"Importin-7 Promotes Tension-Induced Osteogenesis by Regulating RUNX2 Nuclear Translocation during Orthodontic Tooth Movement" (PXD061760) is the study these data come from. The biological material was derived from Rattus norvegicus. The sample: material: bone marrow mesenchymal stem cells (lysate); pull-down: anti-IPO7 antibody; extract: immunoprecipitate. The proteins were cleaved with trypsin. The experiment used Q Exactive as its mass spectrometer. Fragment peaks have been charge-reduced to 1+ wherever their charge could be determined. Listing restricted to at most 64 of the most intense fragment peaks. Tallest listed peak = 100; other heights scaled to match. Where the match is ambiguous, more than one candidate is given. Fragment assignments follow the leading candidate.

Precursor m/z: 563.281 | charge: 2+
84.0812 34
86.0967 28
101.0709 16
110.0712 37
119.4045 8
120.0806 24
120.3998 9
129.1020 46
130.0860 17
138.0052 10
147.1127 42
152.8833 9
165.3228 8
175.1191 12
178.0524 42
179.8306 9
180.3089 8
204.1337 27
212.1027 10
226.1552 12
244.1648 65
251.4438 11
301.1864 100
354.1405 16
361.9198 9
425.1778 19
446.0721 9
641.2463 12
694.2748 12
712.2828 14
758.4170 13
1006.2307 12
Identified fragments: 147.11 is y1 +K, 204.13 is y2 +G, 301.19 is y3 +P, 354.14 is b3 +DTH, 425.18 is b4 +A, 641.25 is b6 +DT, 712.28 is b7 +A, 129.10 is y1-H2O, 130.09 is y1-NH3, 694.27 is b7-H2O, 84.08 is immonium K-NH3, 86.10 is immonium L/I, 110.07 is immonium H
ID: DTHADTALPGK [very strong]
Mods: none
Elemental formula: C47H76N14O18
Cleavages seen: 7 of 10
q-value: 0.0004
From protein: Solute carrier family 25 member 3 (Tmpo, A0A8I6AFR4)
Residues: 252-262
Organism: Rattus norvegicus
Measured neutral mass: 1124.547 Da
Order not fixed by the main ion series: D1-H3, D5-T6